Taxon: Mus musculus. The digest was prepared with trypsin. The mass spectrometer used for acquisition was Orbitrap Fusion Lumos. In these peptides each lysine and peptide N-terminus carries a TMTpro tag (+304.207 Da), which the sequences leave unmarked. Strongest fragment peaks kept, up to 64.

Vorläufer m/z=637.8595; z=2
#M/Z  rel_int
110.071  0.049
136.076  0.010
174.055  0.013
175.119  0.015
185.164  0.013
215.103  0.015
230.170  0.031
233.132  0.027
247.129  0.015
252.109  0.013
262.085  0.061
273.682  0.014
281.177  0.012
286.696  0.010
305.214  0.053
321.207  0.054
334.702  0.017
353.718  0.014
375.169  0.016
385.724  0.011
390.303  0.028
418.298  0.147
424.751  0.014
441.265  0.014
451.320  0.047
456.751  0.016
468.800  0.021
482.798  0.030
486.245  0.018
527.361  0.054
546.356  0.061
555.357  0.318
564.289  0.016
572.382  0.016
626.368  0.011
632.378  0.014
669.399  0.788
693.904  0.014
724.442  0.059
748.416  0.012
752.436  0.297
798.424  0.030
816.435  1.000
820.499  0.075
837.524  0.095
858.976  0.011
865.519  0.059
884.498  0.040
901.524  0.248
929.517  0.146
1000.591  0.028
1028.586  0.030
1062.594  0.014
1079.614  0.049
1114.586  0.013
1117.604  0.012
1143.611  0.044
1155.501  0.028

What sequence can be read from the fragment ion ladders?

Precursor neutral mass is 1273.704 Da (m/z 637.8595, charge state 2+).

The b series goes from the N-terminus, and its starting value is a proton (1.007):
b1 418.298: +417.291 = L/I with the terminal +304.21
b2 555.357: +137.059 = H
b3 669.399: +114.042 = N
b4 816.435: +147.036 = M(+15.99)
b5 929.517: +113.082 = L/I
b6 1028.586: +99.069 = V
b7 1143.611: +115.025 = D
Beyond the last b ion, up to the whole peptide (MH+, less water): 113.09 = L/I

Peptide match LHNM[Oxidation]IVDL; calc. mass 1273.702 Da. Telling L from I takes more than these masses.

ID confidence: firm
Assigned peaks: b(4) (816.435), b(3) (669.399), b(2) (555.357), b(4)-CH4SO (752.436), a(5) (901.524), b(1) (418.298), b(5) (929.517), int NM[Oxidation] (262.085), b(5)-CH4SO (865.519), a(2) (527.361), intact tag (305.214), Imm-H (110.071), b(7)-CH4SO (1079.614), b(7) (1143.611), b(4)-H2O (798.424), b(6) (1028.586), a(6) (1000.591), a(1) (390.303), int NM[Oxidation]I (375.169), b(5)-NH3^2 (456.751), int VD (215.103), y(2) (247.129), y(4)-H2O (441.265), int HN (252.109)